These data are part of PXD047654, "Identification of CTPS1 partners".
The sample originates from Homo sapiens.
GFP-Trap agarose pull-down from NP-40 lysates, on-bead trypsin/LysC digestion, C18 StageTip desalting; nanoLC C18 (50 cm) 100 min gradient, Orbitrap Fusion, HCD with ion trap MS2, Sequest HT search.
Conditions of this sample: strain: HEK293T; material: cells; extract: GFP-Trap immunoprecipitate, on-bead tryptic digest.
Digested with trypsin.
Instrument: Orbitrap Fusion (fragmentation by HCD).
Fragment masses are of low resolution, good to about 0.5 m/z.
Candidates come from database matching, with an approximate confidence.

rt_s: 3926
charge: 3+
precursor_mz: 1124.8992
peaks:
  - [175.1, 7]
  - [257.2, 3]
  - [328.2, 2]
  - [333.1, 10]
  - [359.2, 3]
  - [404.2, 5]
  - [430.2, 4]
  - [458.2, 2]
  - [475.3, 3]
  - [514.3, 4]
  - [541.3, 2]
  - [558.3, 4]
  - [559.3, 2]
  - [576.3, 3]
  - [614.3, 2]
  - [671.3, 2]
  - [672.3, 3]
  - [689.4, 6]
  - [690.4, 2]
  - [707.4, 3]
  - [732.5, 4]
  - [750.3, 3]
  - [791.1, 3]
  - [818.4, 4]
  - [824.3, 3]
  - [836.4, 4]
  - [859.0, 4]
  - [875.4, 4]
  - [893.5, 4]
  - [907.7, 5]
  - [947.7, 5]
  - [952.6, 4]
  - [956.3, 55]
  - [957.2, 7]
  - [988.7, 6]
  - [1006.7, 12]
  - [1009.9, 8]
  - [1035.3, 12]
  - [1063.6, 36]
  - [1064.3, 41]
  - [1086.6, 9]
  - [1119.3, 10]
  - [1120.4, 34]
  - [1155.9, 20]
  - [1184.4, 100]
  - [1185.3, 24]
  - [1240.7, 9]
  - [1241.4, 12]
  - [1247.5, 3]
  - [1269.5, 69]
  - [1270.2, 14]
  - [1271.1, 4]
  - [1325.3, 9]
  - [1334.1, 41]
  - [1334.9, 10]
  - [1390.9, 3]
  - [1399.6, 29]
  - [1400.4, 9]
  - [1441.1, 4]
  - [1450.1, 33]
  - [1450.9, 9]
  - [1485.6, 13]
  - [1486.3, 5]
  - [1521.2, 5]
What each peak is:
175.1,y1
514.3,y4
732.5,y6
1086.6,y10
859.0,y16(2+)
907.7,y17(2+)
956.3,y18(2+)
1035.3,y20(2+)
1120.4,y22(2+)
1155.9,y23(2+)
1184.4,y24(2+)
1240.7,y25(2+)
1269.5,y26(2+)
1334.1,y27(2+)
1399.6,y28(2+)
1450.1,y29(2+)
1485.6,y30(2+)
1521.2,y31(2+)
333.1,b3
404.2,b4
475.3,b5
576.3,b6
707.4,b7
836.4,b8
893.5,b9
558.3,b6-H2O
689.4,b7-H2O
818.4,b8-H2O
875.4,b9-H2O
1006.7,y19(2+) or b10
1063.6,b11 or y21(2+)
1119.3,prec-H2O(3+)
Top hit: FGQAATMEGIGAIGGTPPAFNRAAPGAEFAPNKR (prob. 99%)
PTMs: none; Formula: C149H230N44O44S; Precursor error: -2.2 ppm; Protein's organism: Homo sapiens; Precursor neutral mass: 3371.676 Da; Order not shown by the fragments: F1-Q3, I13-G14, G15-T16, A19-A24, P25-E28, F29-A30, P31-K33